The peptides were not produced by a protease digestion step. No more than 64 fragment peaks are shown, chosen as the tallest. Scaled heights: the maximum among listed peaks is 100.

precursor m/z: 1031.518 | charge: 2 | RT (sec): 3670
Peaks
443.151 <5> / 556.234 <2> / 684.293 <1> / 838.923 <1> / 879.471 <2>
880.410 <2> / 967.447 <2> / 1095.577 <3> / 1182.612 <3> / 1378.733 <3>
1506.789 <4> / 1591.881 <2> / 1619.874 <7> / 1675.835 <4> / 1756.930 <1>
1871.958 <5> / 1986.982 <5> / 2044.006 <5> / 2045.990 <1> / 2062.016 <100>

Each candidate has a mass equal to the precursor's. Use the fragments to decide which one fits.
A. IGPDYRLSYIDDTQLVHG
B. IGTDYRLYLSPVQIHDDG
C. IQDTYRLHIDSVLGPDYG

(B)
b and y ions with a match: 1 for A, 14 for B and 1 for C.

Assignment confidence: secure
Peak assignments: y4 443.15; y5 556.23; y6 684.29; y8 880.41; y9 967.45; y14 1675.84; b9 1095.58; b10 1182.61; b12 1378.73; b13 1506.79; b14 1619.87; b15 1756.93; b16 1871.96; b17 1986.98; a14 1591.88; prec 2062.02